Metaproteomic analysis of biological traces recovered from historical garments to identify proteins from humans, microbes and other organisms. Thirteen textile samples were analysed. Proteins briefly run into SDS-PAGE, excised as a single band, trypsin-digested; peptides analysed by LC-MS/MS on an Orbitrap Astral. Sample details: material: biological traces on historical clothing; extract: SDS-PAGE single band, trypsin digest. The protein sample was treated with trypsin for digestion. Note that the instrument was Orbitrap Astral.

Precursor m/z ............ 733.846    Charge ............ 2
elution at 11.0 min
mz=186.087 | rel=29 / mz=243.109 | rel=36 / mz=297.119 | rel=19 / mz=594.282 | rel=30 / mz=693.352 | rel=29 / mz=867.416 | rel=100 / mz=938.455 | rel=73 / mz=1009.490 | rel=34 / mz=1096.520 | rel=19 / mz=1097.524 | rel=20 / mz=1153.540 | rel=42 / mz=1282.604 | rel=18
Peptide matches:
1. GQGAGSAASSVSSASSR (prob. 0.99)
Theoretical neutral mass: 1465.6757 Da
Share of listed intensity explained: 96%
Bonds covered: 9 of 16
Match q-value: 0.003
Fragment ions:
| m/z | ion |
|---|---|
| 867.416 | y9 |
| 938.455 | y10 |
| 1153.540 | y13 |
| 243.109 | b3 |
| 1009.490 | y11 |
| 594.282 | y6 |
| 693.352 | y7 |
| 186.087 | b2 |
| 1097.524 | y12 13C |
| 1096.520 | y12 |
| 297.119 | b4-NH3 |